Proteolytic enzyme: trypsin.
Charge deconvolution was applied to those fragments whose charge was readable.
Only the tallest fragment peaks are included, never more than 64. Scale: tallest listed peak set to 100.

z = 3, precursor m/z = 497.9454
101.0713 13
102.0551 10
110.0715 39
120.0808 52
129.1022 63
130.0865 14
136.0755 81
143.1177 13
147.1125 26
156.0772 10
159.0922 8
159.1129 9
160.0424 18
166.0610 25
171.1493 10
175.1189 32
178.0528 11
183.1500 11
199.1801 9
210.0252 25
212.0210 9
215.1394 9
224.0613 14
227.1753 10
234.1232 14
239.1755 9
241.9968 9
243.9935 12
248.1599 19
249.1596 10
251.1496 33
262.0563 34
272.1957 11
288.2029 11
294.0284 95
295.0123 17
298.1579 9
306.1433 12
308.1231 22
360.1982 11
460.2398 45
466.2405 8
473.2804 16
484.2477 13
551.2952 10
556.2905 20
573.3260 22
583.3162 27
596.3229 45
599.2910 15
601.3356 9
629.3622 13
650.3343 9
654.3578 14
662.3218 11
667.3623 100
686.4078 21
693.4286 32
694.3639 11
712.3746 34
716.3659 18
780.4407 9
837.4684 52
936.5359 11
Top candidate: IHSAFVGIAGNHIR - firm
Molecular formula: C67H106N22O17; Calculated mass: 1490.8106 Da; Mass error: +2.5 ppm; Intensity explained: 33%; Observed mass: 1490.814 Da
Identified fragments: y1 (175.12); y2 (288.20); y5 (596.32); y6 (667.36); y7 (780.44); y8 (837.47); y9 (936.54); b2 (251.15); b5 (556.29); b7 (712.37); y6-NH3 (650.33); b7-H2O (694.36); internal-SAF (306.14); H immonium (110.07); F immonium (120.08)